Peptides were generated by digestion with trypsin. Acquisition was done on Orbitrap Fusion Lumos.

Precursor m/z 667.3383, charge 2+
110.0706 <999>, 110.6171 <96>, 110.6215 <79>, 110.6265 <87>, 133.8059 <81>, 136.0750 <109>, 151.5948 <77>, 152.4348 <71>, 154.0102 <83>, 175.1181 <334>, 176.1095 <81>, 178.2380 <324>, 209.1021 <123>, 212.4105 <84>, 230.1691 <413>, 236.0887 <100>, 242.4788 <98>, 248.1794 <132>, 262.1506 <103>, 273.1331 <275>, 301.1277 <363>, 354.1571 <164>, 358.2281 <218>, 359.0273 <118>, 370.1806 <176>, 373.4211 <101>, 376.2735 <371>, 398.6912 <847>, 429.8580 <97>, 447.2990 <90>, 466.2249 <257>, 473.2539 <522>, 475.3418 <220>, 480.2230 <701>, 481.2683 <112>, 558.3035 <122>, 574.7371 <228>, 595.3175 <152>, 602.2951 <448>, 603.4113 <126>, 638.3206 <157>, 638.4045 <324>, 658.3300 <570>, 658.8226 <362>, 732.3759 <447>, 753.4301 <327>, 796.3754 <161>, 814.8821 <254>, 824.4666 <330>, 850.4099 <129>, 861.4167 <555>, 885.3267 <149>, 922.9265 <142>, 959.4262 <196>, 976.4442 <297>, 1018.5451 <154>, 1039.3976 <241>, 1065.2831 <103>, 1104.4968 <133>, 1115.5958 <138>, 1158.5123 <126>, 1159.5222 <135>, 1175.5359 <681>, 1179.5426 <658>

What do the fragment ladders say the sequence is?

For the precursor at m/z 667.3383 in charge state 2+, the neutral mass is 1332.662 Da.

Beginning at water plus a proton (19.018), read the y ions from the C-terminus:
y1 175.1181: +156.1003 = R
y2 262.1506: +87.0325 = S
y? 595.3175: +333.1669 = possibly F + W
y? 732.3759: +137.0584 = H
y? 861.4167: +129.0408 = E
y? 976.4442: +115.0275 = D
Delta mass, final y ion to intact peptide (MH+): 357.23 = Q with the terminal +229.16

b series, read from the N-terminus, starting from a proton (1.007):
b1 358.2281: +357.2208 = Q with the terminal +229.16
b2 473.2539: +115.0258 = D
b3 602.2951: +129.0412 = E
b5 796.3754: +194.0803 = possibly G + H

Between the cleavages of b 796.3754 and y 595.3175, by the precursor mass: 57.02 = G
Between the cleavages of b 796.3754 and y 262.1506, by the precursor mass: 276.15 = possibly L/I + Y

Partial sequence: (tmt)-QDEHG{276.15}SR.

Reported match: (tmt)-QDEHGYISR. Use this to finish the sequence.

YI weighs 276.147, for the gap of 276.15.
Total: 1332.663 Da calculated, 1332.662 Da from the precursor.

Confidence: 0.99
Fragment ions: [(175.1181, "y1"), (262.1506, "y2"), (595.3175, "y5"), (732.3759, "y6"), (861.4167, "y7"), (976.4442, "y8"), (358.2281, "b1"), (473.2539, "b2"), (602.2951, "b3"), (370.1806, "b4^2"), (796.3754, "b5"), (398.6912, "b5^2"), (480.2230, "b6^2"), (658.3300, "precursor-H2O^2"), (658.8226, "precursor-NH3^2"), (110.0706, "imm. H"), (136.0750, "imm. Y"), (230.1691, "whole tag")]